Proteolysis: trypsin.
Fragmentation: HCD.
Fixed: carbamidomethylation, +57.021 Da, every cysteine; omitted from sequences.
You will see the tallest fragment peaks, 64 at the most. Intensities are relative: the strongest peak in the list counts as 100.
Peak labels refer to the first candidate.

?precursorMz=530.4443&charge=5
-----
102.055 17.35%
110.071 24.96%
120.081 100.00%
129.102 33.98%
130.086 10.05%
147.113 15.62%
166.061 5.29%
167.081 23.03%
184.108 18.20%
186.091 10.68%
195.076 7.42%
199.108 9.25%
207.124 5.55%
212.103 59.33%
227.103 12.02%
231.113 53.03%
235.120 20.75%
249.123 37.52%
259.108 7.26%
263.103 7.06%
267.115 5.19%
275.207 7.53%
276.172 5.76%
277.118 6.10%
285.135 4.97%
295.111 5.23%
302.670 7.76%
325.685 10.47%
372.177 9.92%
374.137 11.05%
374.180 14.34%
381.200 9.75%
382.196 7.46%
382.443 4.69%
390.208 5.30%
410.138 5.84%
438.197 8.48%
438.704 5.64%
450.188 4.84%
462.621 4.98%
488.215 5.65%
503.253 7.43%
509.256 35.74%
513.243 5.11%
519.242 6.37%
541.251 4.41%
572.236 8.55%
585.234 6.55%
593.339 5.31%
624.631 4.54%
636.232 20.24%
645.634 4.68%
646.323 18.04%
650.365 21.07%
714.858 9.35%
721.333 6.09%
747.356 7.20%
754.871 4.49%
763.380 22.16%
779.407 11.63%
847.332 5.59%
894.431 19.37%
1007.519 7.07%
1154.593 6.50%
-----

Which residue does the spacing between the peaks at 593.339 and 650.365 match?
Subtraction gives 57.026, which matches the residue mass of glycine (G) (57.021).

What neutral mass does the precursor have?
Result 2647.185 Da; calc: (m/z − 1.00728) × 5.

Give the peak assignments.
102.06 -> a1 | 110.07 -> imm. H | 120.08 -> imm. F | 129.10 -> y1-H2O | 130.09 -> y1-NH3 | 147.11 -> y1 | 184.11 -> int PN-CO | 199.11 -> int PE-CO | 207.12 -> int PH-CO | 212.10 -> int PN | 227.10 -> int PE | 235.12 -> int PH | 249.12 -> a2 | 259.11 -> b2-H2O | 263.10 -> int FD | 267.12 -> int M(ox)F-CO | 275.21 -> y2 | 276.17 -> int FK | 277.12 -> b2 | 285.14 -> int HF | 295.11 -> int M(ox)F | 325.69 -> y6++ | 372.18 -> int PHH | 374.14 -> int PEM(ox) | 381.20 -> y7-H2O++ | 390.21 -> y7++ | 410.14 -> int M(ox)FD | 438.20 -> int PNPE | 488.22 -> b4 | 509.26 -> y13+++ | 513.24 -> int HFLD | 585.23 -> int PNPEM(ox) | 593.34 -> y5 | 636.23 -> int PEM(ox)FD | 645.63 -> y16+++ | 646.32 -> y11++ | 650.37 -> y6 | 714.86 -> y12++ | 747.36 -> int PHHFLD | 754.87 -> y13-NH3++ | 763.38 -> y13++ | 779.41 -> y7 | 894.43 -> y8 | 1007.52 -> y9 | 1154.59 -> y10

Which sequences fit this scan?
EFPNPEM(ox)FDPHHFLDEGGNFKK, 99%

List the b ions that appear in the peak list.
b2 and b4.

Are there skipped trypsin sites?
missed=1; after K21.